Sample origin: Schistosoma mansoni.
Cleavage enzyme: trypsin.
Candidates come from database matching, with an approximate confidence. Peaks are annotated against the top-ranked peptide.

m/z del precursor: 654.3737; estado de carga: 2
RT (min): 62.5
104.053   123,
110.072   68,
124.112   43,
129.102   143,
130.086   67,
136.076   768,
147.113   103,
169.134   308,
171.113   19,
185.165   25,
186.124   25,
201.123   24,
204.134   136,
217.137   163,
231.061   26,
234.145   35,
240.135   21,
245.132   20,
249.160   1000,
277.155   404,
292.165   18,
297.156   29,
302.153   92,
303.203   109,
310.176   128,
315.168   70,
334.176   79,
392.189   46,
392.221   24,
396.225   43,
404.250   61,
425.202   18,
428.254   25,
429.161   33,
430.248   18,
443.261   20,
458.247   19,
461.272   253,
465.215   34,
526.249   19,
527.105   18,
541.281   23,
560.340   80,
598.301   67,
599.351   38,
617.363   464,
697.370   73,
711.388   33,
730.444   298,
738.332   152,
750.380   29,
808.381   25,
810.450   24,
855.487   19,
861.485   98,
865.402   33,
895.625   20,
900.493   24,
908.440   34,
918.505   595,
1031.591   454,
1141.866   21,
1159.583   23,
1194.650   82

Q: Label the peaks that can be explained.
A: 104.053 -> Imm-M, 129.102 -> y1-H2O, 130.086 -> y1-NH3, 136.076 -> Imm-Y, 147.113 -> y1, 171.113 -> internal-LG, 186.124 -> y2-H2O, 201.123 -> internal-TV, 204.134 -> y2, 249.160 -> a2, 277.155 -> b2, 302.153 -> internal-LGM, 303.203 -> y3, 315.168 -> internal-GVGT, 334.176 -> internal-YLG, 404.250 -> y4, 443.261 -> y5-H2O, 461.272 -> y5, 465.215 -> internal-YLGM, 560.340 -> y6, 599.351 -> y7-H2O, 617.363 -> y7, 730.444 -> y8, 861.485 -> y9, 900.493 -> y10-H2O, 918.505 -> y10, 1031.591 -> y11, 1194.650 -> y12

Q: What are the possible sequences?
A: IYLGMLGVGTVGK - 99%
Likely interfering peptide: LMDLDVDHLGIPDTDYK (3+, m/z 653.98): 245.132 -> b2, 310.176 -> y2, 425.202 -> y3, 526.249 -> y4, 738.332 -> y6, 908.440 -> y8